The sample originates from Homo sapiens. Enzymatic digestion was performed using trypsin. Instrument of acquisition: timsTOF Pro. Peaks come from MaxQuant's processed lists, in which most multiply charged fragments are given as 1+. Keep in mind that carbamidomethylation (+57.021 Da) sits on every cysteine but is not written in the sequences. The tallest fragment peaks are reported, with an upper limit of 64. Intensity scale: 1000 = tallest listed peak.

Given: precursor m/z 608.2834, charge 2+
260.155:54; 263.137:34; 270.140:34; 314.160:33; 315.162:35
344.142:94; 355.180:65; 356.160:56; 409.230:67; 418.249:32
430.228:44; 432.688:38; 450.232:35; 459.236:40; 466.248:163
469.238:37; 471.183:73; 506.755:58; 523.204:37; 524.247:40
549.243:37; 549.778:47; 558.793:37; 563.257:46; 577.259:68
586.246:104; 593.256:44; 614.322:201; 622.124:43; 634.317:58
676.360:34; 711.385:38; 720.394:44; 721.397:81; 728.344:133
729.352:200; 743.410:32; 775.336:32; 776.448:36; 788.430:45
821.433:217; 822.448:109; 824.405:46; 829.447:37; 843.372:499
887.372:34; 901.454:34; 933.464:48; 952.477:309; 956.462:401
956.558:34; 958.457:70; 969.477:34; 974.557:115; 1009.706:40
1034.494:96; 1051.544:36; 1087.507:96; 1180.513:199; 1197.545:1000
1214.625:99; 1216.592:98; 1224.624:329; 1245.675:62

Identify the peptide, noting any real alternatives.
QMLDDFGPHR
Certainty: 99%

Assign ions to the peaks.
344.142 internal LDD, 355.180 b3-H2O, 356.160 b3-NH3, 409.230 y3, 466.248 y4, 471.183 b4-NH3, 728.344 y6, 843.372 y7, 887.372 b8-NH3, 956.462 y8, 1087.507 y9

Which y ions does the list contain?
y3, y4, y6, y7, y8 and y9.

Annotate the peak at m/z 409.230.
At m/z 409.230: y3, corresponding to the last 3 residues (PHR), charge 1+.

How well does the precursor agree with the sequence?
The theoretical value, m/z 608.2824, yields a relative error of +1.6 ppm.

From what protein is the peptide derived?
Uroporphyrinogen decarboxylase (UROD, P06132), residues 323 to 332.